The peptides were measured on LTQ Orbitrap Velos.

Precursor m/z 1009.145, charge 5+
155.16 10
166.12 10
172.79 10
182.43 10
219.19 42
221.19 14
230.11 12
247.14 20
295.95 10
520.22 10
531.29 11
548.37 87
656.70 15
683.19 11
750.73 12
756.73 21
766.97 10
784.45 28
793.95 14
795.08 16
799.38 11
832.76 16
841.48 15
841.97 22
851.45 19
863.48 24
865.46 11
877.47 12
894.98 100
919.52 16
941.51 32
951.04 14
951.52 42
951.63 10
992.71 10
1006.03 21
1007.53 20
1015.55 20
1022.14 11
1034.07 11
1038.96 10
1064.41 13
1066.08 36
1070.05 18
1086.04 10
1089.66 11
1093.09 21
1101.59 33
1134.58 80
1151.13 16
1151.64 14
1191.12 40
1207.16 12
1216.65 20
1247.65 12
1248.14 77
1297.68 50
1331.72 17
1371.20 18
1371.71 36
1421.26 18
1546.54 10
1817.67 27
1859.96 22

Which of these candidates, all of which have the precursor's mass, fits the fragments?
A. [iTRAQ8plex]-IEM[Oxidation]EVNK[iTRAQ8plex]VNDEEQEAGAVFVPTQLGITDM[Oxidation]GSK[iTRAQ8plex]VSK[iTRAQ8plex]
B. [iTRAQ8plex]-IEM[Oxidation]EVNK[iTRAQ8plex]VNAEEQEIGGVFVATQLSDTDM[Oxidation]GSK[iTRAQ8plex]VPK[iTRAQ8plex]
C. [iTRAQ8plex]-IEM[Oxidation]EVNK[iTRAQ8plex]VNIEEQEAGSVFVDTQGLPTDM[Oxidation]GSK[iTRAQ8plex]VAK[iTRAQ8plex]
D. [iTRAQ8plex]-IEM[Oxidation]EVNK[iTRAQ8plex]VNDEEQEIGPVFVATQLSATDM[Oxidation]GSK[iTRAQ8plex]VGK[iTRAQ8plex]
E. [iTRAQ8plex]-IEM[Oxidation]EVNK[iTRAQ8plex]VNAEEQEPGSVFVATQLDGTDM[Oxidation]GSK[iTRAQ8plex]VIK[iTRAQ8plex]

B: [iTRAQ8plex]-IEM[Oxidation]EVNK[iTRAQ8plex]VNAEEQEIGGVFVATQLSDTDM[Oxidation]GSK[iTRAQ8plex]VPK[iTRAQ8plex]. b and y ions matched in the spectrum: 3 for A, 18 for B, 3 for C, 2 for D and 6 for E.

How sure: very strong, 99%
Peak identities:
m/z 548.37: y2
m/z 793.95: y9^2
m/z 851.45: y10^2
m/z 894.98: y11^2
m/z 951.52: y12^2
m/z 1015.55: y13^2
m/z 1066.08: y14^2
m/z 1101.59: y15^2
m/z 1151.13: y16^2
m/z 784.45: b8^2
m/z 941.51: b11^2
m/z 1006.03: b12^2
m/z 1070.05: b13^2
m/z 1134.58: b14^2
m/z 1191.12: b15^2
m/z 1248.14: b17^2
m/z 1297.68: b18^2
m/z 1371.20: b19^2
m/z 919.52: y12-CH4SO^2
m/z 1034.07: y14-CH4SO^2
m/z 1093.09: y15-NH3^2
m/z 230.11: int. TQ
m/z 247.14: int. VF
m/z 1151.64: y16^2 13C
m/z 1371.71: b19^2 13C